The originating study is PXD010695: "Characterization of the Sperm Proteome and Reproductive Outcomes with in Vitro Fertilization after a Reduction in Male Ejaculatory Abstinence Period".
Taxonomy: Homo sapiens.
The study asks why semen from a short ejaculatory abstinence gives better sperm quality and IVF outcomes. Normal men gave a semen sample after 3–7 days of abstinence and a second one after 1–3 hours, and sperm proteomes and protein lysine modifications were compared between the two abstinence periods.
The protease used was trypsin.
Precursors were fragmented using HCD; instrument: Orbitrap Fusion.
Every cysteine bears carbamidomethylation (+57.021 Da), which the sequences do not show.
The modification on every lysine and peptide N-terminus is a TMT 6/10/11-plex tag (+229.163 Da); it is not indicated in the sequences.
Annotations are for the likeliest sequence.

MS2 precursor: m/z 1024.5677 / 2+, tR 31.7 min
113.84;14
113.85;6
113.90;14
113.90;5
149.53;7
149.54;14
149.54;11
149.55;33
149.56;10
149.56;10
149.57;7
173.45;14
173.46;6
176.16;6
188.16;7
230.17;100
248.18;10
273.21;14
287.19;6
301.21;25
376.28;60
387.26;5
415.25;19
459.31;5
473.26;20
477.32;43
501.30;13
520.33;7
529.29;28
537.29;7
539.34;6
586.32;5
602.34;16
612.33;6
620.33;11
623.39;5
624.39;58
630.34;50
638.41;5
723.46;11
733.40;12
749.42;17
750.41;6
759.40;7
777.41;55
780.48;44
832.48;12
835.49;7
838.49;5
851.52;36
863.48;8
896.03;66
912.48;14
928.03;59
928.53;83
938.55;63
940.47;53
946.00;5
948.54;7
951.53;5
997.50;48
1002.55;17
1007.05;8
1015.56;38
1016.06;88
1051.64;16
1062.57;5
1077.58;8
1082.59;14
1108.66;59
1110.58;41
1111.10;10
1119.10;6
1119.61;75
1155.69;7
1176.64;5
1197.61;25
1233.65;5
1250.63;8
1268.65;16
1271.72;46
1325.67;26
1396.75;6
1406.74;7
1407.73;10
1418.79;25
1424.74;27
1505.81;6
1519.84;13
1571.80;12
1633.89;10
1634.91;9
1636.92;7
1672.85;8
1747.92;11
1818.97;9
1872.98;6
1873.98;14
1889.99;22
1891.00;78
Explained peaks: y1 +K at 376.28, y2 +T at 477.32, y3 +F at 624.39, y4 +V at 723.46, y5 +G at 780.48, y6 +A at 851.52, y7 +S at 938.55, y8 +L at 1051.64, y9 +G at 1108.66, y10 +Y at 1271.72, y11 +F at 1418.79, y12 +T at 1519.84, y13 +N at 1633.89, y14 +N at 1747.92, b1 +A at 301.21, b2 +N at 415.25, b3 +N at 529.29, b4 +T at 630.34, b5 +F at 777.41, b6 +Y at 940.47, b7 +G at 997.50, b8 +L at 1110.58, b9 +S at 1197.61, b10 +A at 1268.65, b11 +G at 1325.67, b12 +V at 1424.74, b13 +F at 1571.80, b14 +T at 1672.85, y2-H2O at 459.31, b4-H2O at 612.33, b5-H2O at 759.40, b10-H2O at 1250.63, a1 at 273.21, a2 at 387.26, a3 at 501.30, a4 at 602.34, a5 at 749.42, a6 at 912.48, a8 at 1082.59, a12 at 1396.75, p-H2O++ at 1015.56, p-NH3++ at 1016.06, whole tag at 230.17
Possible peptides:
#1 ANNTFYGLSAGVFTK: 99%
Modified residues: only the fixed ones; Calculated mass: 2047.1144 Da; Mass error: +3.1 ppm; Protein: Aldehyde dehydrogenase 1A1 (ALDH1A1, P00352); Protein positions: 421-435; Precursor neutral mass: 2047.121 Da